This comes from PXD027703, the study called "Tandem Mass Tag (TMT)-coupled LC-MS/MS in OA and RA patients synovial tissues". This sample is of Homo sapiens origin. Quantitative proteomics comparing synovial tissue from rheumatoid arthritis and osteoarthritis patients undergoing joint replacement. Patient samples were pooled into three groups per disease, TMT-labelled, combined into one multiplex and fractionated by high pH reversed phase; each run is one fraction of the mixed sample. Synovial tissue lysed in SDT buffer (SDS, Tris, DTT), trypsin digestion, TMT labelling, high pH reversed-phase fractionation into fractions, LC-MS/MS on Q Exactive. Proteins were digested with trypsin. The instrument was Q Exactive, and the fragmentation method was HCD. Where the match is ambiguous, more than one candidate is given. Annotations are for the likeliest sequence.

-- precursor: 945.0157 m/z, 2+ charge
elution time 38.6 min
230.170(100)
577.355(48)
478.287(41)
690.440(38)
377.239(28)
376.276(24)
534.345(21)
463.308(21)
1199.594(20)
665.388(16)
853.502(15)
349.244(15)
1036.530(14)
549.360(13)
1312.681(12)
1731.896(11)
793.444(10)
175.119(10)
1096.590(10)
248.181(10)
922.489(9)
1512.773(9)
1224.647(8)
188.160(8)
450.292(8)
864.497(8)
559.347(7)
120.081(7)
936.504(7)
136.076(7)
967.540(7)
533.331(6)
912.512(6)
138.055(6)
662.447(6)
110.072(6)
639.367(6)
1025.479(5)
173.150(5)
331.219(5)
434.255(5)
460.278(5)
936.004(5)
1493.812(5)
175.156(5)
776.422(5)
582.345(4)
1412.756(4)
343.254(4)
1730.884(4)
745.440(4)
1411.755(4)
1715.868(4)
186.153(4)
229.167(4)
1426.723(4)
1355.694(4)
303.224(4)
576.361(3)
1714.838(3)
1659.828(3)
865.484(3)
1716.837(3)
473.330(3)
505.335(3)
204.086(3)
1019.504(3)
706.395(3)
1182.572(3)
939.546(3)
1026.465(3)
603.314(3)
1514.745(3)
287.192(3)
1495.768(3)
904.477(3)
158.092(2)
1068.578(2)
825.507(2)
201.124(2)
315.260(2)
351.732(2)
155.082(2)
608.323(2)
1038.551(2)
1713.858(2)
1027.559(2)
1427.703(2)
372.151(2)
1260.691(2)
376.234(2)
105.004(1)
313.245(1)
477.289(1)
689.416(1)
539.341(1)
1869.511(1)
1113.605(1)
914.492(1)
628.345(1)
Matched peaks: 376.276: y1 | 463.308: y2 | 534.345: y3 | 665.388: y4 | 793.444: y5 | 922.489: y6 | 1036.530: y7 | 1199.594: y8 | 1312.681: y9 | 1411.755: y10 | 377.239: b1 | 478.287: b2 | 577.355: b3 | 690.440: b4 | 853.502: b5 | 967.540: b6 | 1096.590: b7 | 1224.647: b8 | 1355.694: b9 | 1426.723: b10 | 776.422: y5-NH3 | 904.477: y6-H2O | 1019.504: y7-NH3 | 1182.572: y8-NH3 | 460.278: b2-H2O | 559.347: b3-H2O | 349.244: a1 | 450.292: a2 | 549.360: a3 | 662.447: a4 | 825.507: a5 | 939.546: a6 | 936.004: precursor-H2O²⁺ | 936.504: precursor-NH3²⁺ | 201.124: int TV | 372.151: int NEQ | 120.081: imm(F) | 136.076: imm(Y) | 230.170: intact tag | 1412.756: y10 isotope
Candidate peptides:
1. (+229.16)-FTVIYNEQMASK(+229.16) (confidence 0.99)
Share of listed intensity explained: 71% | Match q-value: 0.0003 | From protein: Thiol S-methyltransferase TMT1A (TMT1A, Q9H8H3) | Location: 43-54 | Residues the ladder does not order: none